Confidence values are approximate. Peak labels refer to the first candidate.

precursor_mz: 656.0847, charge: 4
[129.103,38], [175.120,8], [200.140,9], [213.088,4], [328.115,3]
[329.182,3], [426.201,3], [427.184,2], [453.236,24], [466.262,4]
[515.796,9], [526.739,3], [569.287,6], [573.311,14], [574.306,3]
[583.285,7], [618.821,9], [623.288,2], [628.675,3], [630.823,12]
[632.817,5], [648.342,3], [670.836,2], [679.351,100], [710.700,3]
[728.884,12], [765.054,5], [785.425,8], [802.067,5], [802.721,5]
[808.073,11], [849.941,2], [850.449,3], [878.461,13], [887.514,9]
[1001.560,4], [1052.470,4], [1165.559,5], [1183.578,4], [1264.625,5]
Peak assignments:
y1 175.120
b2 200.140
internal PD 213.088
internal PDD 328.115
b3 329.182
internal VPDD 427.184
y12 3+ 453.236
y8 2+ 466.262
y9 2+ 515.796
b9 2+ 526.739
y10 2+ 573.311
b10 2+ 583.285
b5 623.288
y17 3+ 628.675
y11 2+ 630.823
b11 2+ 632.817
y12-NH3 2+ 670.836
y12 2+ 679.351
y19 3+ 710.700
y13 2+ 728.884
y20 3+ 765.054
y14 2+ 785.425
y21 3+ 808.073
y15 2+ 849.941
y15 2+ 13C 850.449
y16 2+ 878.461
b9 1052.470
b10 1165.559
b11 1264.625
Best candidate: AKEYMDKGELVPDDVVVGMVRDR
Reliability: 0.99
Elemental formula: C112H185N31O37S2; Calculated mass: 2620.2989 Da; Backbone bonds with an ion: 15 of 22; Source protein: Adenylate kinase (adk, A0A1M6DJV5); Observed mass: 2620.310 Da; Stretches of unproven order: A1-K2, V16-D22

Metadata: The sample under study is from Desulfofundulus sp. TPOSR. The sample: strain: TPOSR (DSM 110707); genome: GCF_011393055.1; material: cells; treatment: lactate (20 mM) as electron donor; time: mid-exponential phase. Enzymatic digestion was performed using trypsin. Peptides were fragmented with HCD and the spectra were recorded on Orbitrap Exploris 480.